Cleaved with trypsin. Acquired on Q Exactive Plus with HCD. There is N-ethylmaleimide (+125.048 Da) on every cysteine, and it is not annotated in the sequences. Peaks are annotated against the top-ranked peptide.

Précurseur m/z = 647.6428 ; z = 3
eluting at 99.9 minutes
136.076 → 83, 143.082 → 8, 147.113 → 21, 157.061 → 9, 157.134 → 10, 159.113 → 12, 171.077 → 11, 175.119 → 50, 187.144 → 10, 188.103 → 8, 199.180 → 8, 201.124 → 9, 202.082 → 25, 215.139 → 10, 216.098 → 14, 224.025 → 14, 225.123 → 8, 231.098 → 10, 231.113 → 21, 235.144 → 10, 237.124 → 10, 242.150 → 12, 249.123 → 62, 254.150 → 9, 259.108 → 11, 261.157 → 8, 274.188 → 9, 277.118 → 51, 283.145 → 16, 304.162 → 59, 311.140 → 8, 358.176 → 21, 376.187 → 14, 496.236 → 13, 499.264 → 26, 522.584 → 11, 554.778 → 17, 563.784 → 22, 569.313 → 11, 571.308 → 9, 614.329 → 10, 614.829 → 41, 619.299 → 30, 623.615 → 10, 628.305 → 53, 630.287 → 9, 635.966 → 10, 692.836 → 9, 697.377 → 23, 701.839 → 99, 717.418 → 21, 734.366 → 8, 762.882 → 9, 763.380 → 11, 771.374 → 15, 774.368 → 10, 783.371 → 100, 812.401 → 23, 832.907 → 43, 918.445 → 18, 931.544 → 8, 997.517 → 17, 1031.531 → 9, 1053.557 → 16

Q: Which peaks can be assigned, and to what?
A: y1 175.119 | y2 274.188 | y5 569.313 | y6 697.377 | y7 812.401 | y9 997.517 | y9 2+ 499.264 | y10 2+ 563.784 | y11 2+ 628.305 | y12 2+ 701.839 | y13 2+ 783.371 | y13 3+ 522.584 | y14 2+ 832.907 | b2 277.118 | b3 376.187 | y10-H2O 2+ 554.778 | y11-H2O 2+ 619.299 | y12-H2O 2+ 692.836 | y13-H2O 2+ 774.368 | b2-H2O 259.108 | b3-H2O 358.176 | a2 249.123 | int. YF-CO 283.145 | int. YF 311.140 | imm(Y) 136.076

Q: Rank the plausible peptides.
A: EFVYFEEGKDQGTHVR
Match probability: 0.99
Other candidates: none in contention